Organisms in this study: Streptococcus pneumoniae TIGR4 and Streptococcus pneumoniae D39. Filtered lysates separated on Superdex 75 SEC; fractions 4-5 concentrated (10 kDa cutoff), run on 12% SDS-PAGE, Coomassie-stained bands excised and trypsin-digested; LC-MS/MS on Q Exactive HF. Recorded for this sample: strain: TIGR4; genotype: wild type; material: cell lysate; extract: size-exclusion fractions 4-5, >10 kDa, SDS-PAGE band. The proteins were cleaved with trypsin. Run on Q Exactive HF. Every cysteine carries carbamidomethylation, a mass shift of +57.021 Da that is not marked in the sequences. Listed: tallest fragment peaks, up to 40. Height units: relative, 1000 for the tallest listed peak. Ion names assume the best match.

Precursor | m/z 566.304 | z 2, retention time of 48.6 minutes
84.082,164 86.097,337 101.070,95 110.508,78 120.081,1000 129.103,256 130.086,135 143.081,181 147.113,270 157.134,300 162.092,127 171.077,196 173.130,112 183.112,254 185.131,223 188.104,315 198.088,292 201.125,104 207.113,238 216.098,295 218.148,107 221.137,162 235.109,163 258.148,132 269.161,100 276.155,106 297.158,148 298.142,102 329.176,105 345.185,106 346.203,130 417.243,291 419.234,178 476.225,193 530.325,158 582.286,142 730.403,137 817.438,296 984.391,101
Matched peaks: y1 = 147.113, y2 = 218.148, y3 = 346.203, y4 = 417.243, y5 = 530.325, y7 = 730.403, y8 = 817.438, b2 = 216.098, y1-NH3 = 130.086, y2-NH3 = 201.125, y3-NH3 = 329.176, b2-H2O = 198.088, b3-H2O = 297.158, b3-NH3 = 298.142, a2 = 188.104, immonium K-NH3 = 84.082, immonium L/I = 86.097, immonium Q = 101.070
Interpretation: NTVSAEIAQAK, secure, 99%
Mods: none; Monoisotopic mass: 1130.5932 Da; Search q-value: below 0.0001; Species: Streptococcus pneumoniae; Neutral mass: 1130.593 Da